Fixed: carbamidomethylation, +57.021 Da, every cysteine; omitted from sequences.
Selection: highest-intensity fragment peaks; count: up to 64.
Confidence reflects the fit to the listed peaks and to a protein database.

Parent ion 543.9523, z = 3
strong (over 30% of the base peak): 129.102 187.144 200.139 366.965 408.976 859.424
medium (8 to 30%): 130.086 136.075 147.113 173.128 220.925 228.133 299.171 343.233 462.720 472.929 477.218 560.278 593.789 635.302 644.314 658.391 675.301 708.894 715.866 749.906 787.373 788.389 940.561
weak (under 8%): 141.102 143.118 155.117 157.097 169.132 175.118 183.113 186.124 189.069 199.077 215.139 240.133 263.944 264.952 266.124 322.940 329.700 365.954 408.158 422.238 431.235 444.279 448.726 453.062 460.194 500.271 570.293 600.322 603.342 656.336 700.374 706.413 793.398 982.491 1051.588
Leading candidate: MGGGKGAIDHYVTPVK
Est. probability: 0.99
Chemical formula: C72H116N20O21S | Share of listed intensity explained: 26% | Measured neutral mass: 1628.835 Da
Identified fragments:
y1-H2O	129.102
y1	147.113
y1-NH3	130.086
y15^2+	749.906
y3	343.233
b10^2+	462.720
b13-H2O^2+	635.302
Y immonium	136.075
b12^2+	593.789
b9	787.373
b13^2+	644.314
y6	706.413
y15^3+	500.271
y4	444.279
y7^2+	422.238
b2	189.069
y11^2+	600.322

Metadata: The study covers Homo sapiens and Mus musculus. Protease used: trypsin. The experiment used Q Exactive as its mass spectrometer.